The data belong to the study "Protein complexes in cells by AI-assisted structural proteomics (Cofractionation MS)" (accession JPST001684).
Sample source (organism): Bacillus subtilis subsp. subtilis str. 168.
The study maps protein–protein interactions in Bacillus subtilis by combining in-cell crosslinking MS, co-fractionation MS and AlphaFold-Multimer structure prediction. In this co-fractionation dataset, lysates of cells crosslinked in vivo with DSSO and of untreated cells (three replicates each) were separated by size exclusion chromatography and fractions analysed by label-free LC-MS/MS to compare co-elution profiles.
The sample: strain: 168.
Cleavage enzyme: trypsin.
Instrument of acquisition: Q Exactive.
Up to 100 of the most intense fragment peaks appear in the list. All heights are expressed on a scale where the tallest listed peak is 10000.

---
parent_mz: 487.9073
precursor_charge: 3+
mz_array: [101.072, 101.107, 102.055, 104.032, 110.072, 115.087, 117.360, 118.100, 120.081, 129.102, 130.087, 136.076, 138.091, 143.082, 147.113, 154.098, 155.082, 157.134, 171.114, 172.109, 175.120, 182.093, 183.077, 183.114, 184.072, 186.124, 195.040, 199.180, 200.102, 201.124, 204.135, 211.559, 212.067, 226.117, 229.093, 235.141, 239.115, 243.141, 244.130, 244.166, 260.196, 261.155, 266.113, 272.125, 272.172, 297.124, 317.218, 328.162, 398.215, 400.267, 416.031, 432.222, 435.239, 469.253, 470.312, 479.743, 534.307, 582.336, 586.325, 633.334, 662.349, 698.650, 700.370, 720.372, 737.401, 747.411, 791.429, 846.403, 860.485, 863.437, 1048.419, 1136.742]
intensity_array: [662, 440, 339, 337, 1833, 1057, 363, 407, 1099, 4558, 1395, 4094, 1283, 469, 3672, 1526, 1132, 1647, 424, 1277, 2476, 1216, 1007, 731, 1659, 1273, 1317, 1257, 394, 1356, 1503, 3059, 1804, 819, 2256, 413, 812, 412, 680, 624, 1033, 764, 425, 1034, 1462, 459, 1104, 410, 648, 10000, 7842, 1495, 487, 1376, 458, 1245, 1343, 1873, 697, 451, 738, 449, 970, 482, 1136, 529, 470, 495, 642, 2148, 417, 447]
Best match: NNVDGVYNADPRK [99%]
Mods: none; Precursor mass error: -0.5 ppm; Explained intensity: 36%; Bond coverage: 6 of 12; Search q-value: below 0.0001; Protein match: Uridylate kinase (pyrH, O31749); Residues whose order the peaks leave open: D4-V6, N8-D10, P11-R12
Fragment assignments:
ion	m/z
immonium K	101.107
y1-H2O+	129.102
y1-NH3+	130.087
immonium Y	136.076
y1+	147.113
b2-NH3+	212.067
b2+	229.093
VDG internal	272.125
b3+	328.162
y3+	400.267
y7++	432.222
y6+	700.370
y7-NH3+	846.403
y7+	863.437